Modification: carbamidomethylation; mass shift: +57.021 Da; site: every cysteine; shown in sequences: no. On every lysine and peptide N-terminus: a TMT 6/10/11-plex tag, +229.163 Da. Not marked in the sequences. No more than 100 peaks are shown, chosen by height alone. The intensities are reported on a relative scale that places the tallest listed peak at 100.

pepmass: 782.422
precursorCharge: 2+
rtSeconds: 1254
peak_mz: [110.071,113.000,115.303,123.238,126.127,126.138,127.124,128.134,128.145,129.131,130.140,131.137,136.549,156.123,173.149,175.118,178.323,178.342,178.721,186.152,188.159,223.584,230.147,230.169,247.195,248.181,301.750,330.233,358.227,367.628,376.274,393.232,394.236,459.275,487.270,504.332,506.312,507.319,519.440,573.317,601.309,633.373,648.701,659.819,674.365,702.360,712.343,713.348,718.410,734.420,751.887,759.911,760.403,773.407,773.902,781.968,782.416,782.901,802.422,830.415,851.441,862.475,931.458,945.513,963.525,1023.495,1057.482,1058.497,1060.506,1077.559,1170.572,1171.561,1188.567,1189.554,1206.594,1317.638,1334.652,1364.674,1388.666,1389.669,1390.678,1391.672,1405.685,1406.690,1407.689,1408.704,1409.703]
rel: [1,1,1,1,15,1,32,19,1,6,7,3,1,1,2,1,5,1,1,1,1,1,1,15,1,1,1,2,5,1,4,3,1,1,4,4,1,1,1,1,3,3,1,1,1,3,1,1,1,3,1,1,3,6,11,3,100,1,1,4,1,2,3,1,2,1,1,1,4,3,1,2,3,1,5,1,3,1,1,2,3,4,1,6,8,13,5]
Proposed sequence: QENTQTEQK - 0.99
PTMs: only the fixed ones; Molecular formula: C59[13C]8H112N16[15N]2O24; Explained intensity: 74%; Cleavages seen: 8 of 8; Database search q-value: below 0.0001; Protein: Kinesin-1 heavy chain (KIF5B, P33176); Protein positions: 214-222; Observed mass: 1562.829 Da; Order not shown by the fragments: none
Fragment ions: parent^2 at 782.416, tag reporter at 127.124, tag reporter at 128.134, tag ion at 230.169, tag reporter at 126.127, parent-NH3^2 at 773.902, tag reporter at 130.140, tag reporter at 129.131, parent-H2O^2 at 773.407, b1 at 358.227, y8 at 1206.594, b7 at 1060.506, y1 at 376.274, b2 at 487.270, y2 at 504.332, b5 at 830.415, y4 at 734.420, y7 at 1077.559, b8 at 1188.567, b3 at 601.309, tag reporter at 131.137, y3 at 633.373, b4 at 702.360, b6 at 931.458, y6 at 963.525, y5 at 862.475, a1 at 330.233, a4 at 674.365, a2 at 459.275, a5 at 802.422, y6-H2O at 945.513, a3 at 573.317

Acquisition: The analysed material came from Homo sapiens. The sample: material: cultured cells. Protease for the digest: trypsin. Fragmentation by HCD; spectra measured on Orbitrap Fusion Lumos.